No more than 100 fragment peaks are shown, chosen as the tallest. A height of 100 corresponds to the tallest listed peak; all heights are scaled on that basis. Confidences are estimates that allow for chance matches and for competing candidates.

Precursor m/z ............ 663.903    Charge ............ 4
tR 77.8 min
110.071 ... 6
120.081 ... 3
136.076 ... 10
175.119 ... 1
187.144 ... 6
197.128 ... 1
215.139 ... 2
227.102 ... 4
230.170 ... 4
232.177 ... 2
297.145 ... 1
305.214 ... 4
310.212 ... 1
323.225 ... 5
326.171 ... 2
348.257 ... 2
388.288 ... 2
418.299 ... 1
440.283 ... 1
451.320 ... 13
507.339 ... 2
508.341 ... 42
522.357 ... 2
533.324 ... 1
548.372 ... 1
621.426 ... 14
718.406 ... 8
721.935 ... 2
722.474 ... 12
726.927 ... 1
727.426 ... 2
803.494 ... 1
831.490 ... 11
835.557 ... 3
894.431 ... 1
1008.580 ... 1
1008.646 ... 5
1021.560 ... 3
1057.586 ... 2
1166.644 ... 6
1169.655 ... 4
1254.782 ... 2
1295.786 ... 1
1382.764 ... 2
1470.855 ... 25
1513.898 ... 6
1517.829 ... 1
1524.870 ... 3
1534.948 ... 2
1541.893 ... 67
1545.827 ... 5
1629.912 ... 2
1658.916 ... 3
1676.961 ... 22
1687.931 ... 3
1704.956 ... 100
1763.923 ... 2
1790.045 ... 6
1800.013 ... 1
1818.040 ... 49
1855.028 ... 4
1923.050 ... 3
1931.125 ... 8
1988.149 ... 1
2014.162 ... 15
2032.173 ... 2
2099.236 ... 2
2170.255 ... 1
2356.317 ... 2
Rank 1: [TMTpro]-RK[TMTpro]DFVSEAYLLTLGK[TMTpro]
Assignment confidence: low
Next best: [TMTpro]-RK[TMTpro]DFVSEAYLITLGK[TMTpro] - low
Mass alone cannot separate the I and L versions.
Observed mass: 2651.583 Da
Annotated peaks under the best match:
451.320	y1
508.341	y2
621.426	y3
722.474	y4
835.557	y5
1008.646	b3
1254.782	b5
1470.855	b7
1541.893	b8
1704.956	b9
1818.040	b10
1931.125	b11
2032.173	b12
726.927	b7-18^2+
1524.870	b8-17
1687.931	b9-17
2014.162	b12-18
1513.898	a8
1676.961	a9
1790.045	a10
187.144	LT-28 internal
197.128	LT-18 internal
215.139	LT internal
120.081	imm F
136.076	imm Y
305.214	whole tag

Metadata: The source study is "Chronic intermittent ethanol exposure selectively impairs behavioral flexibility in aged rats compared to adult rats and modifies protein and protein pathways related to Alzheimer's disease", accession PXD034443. This sample is of Rattus norvegicus origin. The sample: material: hippocampus; time: aged (70 weeks old at start); tmt mix: ethanol gavage and water gavage rats; fraction: 19. Proteolytic enzyme: trypsin. MS/MS acquired on Q Exactive HF.